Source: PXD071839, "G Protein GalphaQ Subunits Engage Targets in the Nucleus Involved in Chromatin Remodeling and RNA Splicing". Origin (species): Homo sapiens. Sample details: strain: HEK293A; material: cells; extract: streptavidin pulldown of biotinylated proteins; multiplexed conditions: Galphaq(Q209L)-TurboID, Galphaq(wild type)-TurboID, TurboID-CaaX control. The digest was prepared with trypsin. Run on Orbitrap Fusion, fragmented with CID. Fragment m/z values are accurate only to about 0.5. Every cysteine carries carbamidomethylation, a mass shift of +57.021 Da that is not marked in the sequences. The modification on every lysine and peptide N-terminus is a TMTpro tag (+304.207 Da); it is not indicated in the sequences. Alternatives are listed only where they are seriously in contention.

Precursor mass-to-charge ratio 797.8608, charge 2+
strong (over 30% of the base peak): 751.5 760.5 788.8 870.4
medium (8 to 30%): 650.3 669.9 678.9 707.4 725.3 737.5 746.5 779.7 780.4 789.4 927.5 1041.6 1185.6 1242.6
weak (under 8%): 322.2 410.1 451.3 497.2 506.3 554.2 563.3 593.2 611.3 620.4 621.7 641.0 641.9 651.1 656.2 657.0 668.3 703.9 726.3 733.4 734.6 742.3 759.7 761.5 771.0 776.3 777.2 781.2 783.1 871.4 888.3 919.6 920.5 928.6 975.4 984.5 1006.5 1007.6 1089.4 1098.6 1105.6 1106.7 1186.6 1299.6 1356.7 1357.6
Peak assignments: 410.1 (y5), 497.2 (y6), 506.3 (b3), 554.2 (y7), 563.3 (b4), 593.2 (y8-H2O), 611.3 (y8), 620.4 (b5), 650.3 (y9-H2O), 651.1 (y9-H2O M+1), 668.3 (y9), 707.4 (b6), 725.3 (y10), 726.3 (y10 M+1), 788.8 (precursor-H2O(2+)), 870.4 (b7), 871.4 (b7 M+1), 888.3 (y11), 927.5 (b8), 928.6 (b8 M+1), 975.4 (y12), 984.5 (b9), 1041.6 (b10), 1089.4 (y14), 1098.6 (b11), 1185.6 (b12), 1186.6 (b12 M+1), 1242.6 (b13), 1299.6 (b14), 1356.7 (b15), 1357.6 (b15 M+1)
Top candidate: GGSGGSYGGGGSGGGYG (confident, 99%)
Mods: only the fixed ones | Monoisotopic mass: 1593.6980 Da | Precursor mass error: +5.7 ppm | Matched intensity: 45% | Backbone bonds with an ion: 13 of 16 | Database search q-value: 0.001 | Protein's organism: Homo sapiens | Neutral mass: 1593.707 Da | Cleavage: one end was not made by the enzyme | Order not fixed by the main ion series: G1-S3, Y16-G17